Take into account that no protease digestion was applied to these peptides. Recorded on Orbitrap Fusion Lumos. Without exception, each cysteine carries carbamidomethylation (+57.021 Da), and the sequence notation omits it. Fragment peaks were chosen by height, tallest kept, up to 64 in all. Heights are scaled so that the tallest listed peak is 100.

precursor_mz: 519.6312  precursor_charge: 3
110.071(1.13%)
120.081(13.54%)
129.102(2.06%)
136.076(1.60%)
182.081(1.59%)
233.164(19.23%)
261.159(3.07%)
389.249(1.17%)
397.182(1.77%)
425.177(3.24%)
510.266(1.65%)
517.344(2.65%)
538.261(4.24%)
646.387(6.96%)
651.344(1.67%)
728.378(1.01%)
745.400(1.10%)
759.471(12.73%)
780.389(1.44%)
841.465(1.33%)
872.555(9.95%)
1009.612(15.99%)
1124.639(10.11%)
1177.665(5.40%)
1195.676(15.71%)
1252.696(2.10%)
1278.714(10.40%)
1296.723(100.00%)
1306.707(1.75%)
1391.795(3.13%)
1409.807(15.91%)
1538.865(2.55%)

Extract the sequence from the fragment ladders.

The precursor ion (m/z 519.6312, charge 3+) has a neutral mass of 1555.872 Da.

Starting from water plus a proton (19.018), the y series reads from the C-terminus:
y 389.249: +370.231 = a stretch of undetermined residues
y 517.344: +128.095 = K
y 646.387: +129.043 = E
y 759.471: +113.084 = L/I
y 872.555: +113.084 = L/I
y 1009.612: +137.057 = H
y 1124.639: +115.027 = D
y 1195.676: +71.037 = A
y 1296.723: +101.047 = T
y 1409.807: +113.084 = L/I
Going from the last y ion to the whole peptide (MH+): 147.07 = F

Putting the steps together: FLTADHLLEK[370.231 Da]. This is not a full sequence. Read L as L or I.

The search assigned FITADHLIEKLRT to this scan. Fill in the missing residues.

370.231 = LRT (calculated 370.233)
The whole peptide comes to 1555.872 Da, against 1555.872 measured.

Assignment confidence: 99%
Annotated peaks: 1296.723 -> y11; 233.164 -> a2; 1009.612 -> y8; 1409.807 -> y12; 1195.676 -> y10; 120.081 -> imm. F; 759.471 -> y6; 1278.714 -> y11-H2O; 1124.639 -> y9; 872.555 -> y7; 646.387 -> y5; 1177.665 -> y10-H2O; 425.177 -> int(TADH); 1391.795 -> y12-H2O; 261.159 -> b2; 517.344 -> y4; 389.249 -> y3; 110.071 -> imm. H